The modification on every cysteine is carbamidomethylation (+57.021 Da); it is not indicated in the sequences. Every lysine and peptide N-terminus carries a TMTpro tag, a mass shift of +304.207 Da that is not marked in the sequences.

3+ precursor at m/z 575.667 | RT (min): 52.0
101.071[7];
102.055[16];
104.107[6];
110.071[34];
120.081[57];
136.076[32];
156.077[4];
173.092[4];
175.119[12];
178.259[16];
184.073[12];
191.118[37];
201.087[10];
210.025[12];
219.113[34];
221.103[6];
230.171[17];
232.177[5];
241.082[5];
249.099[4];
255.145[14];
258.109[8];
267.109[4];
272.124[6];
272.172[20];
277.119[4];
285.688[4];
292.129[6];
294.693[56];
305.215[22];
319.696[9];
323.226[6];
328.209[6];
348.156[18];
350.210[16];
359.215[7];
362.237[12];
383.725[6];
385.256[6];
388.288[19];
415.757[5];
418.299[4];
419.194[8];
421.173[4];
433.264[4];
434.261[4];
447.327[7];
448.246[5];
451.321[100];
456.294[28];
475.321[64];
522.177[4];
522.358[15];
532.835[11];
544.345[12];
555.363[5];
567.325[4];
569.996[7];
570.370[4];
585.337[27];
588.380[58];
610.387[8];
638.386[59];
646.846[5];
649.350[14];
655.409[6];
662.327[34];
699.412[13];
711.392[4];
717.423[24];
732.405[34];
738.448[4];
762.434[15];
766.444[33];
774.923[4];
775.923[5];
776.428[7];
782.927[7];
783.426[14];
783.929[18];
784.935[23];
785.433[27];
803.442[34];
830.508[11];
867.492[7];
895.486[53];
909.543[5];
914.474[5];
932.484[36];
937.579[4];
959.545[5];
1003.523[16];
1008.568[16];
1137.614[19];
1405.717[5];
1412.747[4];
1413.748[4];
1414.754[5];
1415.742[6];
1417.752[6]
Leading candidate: GLYQELEHK - 99%
Modified residues: only the fixed ones
Theoretical neutral mass: 1723.9754 Da
Bond coverage: 8 of 8
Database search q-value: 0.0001
Protein match: Inactive ADP-ribosyltransferase ARH2 (Adprhl1, Q8BGK2)
Residues: 327-335
Peaks accounted for:
451.321,y1
475.321,b2
638.386,b3
588.380,y2
294.693,y2++
895.486,b5
110.071,imm. H
766.444,b4
136.076,imm. Y
717.423,y3
305.215,whole tag
1137.614,b7
1008.568,b6
102.055,imm. E
350.210,y3-H2O++
699.412,y3-H2O
362.237,b1
830.508,y4
258.109,internal-QE
610.387,a3
101.071,imm. Q
447.327,a2
359.215,y3++
867.492,a5
569.996,prec-NH3+++
292.129,internal-YQ
959.545,y5
415.757,y4++
570.370,y2-H2O
249.099,internal-EH-H2O
267.109,internal-EH
421.173,internal-YQE
738.448,a4

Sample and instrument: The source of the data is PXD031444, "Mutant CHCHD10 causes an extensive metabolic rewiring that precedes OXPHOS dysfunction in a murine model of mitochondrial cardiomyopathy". The specimen is from Mus musculus. Sample details: material: heart. Proteolysis: trypsin. Instrument = Orbitrap Fusion Lumos; fragmentation = HCD.